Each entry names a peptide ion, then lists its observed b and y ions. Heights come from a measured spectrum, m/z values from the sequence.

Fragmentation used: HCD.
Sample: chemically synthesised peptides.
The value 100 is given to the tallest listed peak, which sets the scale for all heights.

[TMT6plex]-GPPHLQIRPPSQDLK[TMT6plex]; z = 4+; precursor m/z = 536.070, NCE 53
287.192=100 [b1]
309.682=7 [b4²⁺]
366.224=1 [b5²⁺]
376.276=9 [y1]
384.244=27 [b2]
430.253=3 [b6²⁺]
481.297=2 [b3]
489.360=7 [y2]
507.295=1 [y7²⁺]
604.387=2 [y3]
618.356=4 [b4]
819.477=1 [y5]
916.530=1 [y6]

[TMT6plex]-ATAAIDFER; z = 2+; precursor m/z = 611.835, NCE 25
175.119=30 [y1]
301.207=11 [b1]
402.255=5 [b2]
451.230=100 [y3]
473.292=4 [b3]
544.329=9 [b4]
566.257=4 [y4]
657.413=11 [b5]
772.440=85 [b6]
919.509=5 [b7]
922.463=10 [y8]
1048.551=14 [b8]

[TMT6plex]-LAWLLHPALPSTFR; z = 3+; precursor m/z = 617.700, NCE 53
175.119=18 [y1]
322.187=5 [y2]
343.254=52 [b1]
414.291=100 [b2]
423.235=2 [y3]
510.267=3 [y4]
600.371=44 [b3]
607.320=11 [y5]
713.455=14 [b4]
720.404=2 [y6]
791.441=3 [y7]
826.539=3 [b5]
888.494=4 [y8]

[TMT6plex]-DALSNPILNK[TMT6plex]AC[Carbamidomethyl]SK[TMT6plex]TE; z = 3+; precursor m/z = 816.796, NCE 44
148.060=1 [y1]
345.197=100 [b1]
416.234=92 [b2]
529.318=51 [b3]
606.366=7 [y3]
616.350=38 [b4]
641.365=2 [y7²⁺]
693.398=11 [y4]
698.387=2 [y8²⁺]
730.393=67 [b5]
754.929=2 [y9²⁺]
827.446=11 [b6]
853.429=11 [y5]
859.997=4 [y11²⁺]
924.466=14 [y6]
940.530=9 [b7]
1053.614=3 [b8]
1167.657=2 [b9]
1281.724=2 [y7]
1395.767=3 [y8]
1508.851=3 [y9]

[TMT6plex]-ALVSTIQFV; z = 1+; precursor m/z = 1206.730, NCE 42
118.086=1 [y1]
301.207=100 [b1]
414.291=84 [b2]
513.360=40 [b3]
600.392=33 [b4]
701.440=10 [b5]
814.524=1 [b6]

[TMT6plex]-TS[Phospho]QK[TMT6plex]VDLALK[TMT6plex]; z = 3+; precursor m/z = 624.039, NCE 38
331.218=21 [b1]
376.276=62 [y1]
489.360=32 [y2]
492.270=23 [b4²⁺]
498.216=7 [b2]
599.318=66 [b6²⁺]
622.921=21 [y7²⁺]
655.860=9 [b7²⁺]
673.481=100 [y4]
686.950=40 [y8²⁺]
691.378=9 [b8²⁺]
788.508=27 [y5]
887.576=13 [y6]

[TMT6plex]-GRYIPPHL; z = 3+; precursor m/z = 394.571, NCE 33
132.102=3 [y1]
222.150=5 [b2²⁺]
269.161=4 [y2]
303.682=5 [b3²⁺]
360.224=100 [b4²⁺]
408.750=25 [b5²⁺]
457.276=27 [b6²⁺]
463.266=3 [y4]
525.806=3 [b7²⁺]
719.440=1 [b4]

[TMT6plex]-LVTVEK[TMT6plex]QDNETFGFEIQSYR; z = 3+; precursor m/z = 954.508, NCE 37
175.119=44 [y1]
338.182=10 [y2]
343.254=100 [b1]
425.214=15 [y3]
442.323=55 [b2]
543.370=30 [b3]
553.273=10 [y4]
564.873=12 [b6²⁺]
628.903=15 [b7²⁺]
642.439=21 [b4]
666.357=26 [y5]
686.416=47 [b8²⁺]
743.438=10 [b9²⁺]
771.481=19 [b5]
795.400=6 [y6]
807.959=21 [b10²⁺]
858.483=5 [b11²⁺]
942.468=4 [y7]
960.528=8 [b13²⁺]
999.489=17 [y8]
1034.062=8 [b14²⁺]
1046.021=7 [y15²⁺]
1098.583=5 [b15²⁺]
1146.558=7 [y9]
1247.605=11 [y10]
1344.202=6 [b19²⁺]
1376.648=5 [y11]
1490.691=10 [y12]

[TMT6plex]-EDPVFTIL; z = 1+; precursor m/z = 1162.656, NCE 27
359.213=9 [b1]
474.240=100 [b2]
571.292=4 [b3]
670.361=30 [b4]
689.423=4 [y6]
804.450=1 [y7]
817.429=32 [b5]
918.477=33 [b6]
1031.561=37 [b7]

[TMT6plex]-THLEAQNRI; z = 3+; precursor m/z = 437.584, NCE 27
132.102=1 [y1]
234.642=25 [b2²⁺]
288.203=2 [y2]
291.184=19 [b3²⁺]
301.174=1 [y5²⁺]
331.218=9 [b1]
355.705=36 [b4²⁺]
365.696=2 [y6²⁺]
391.224=9 [b5²⁺]
402.246=10 [y3]
422.238=5 [y7²⁺]
455.253=3 [b6²⁺]
468.277=100 [b2]
530.305=16 [y4]
581.361=6 [b3]
601.342=48 [y5]
710.403=2 [b4]
730.384=42 [y6]
781.441=1 [b5]
843.468=5 [y7]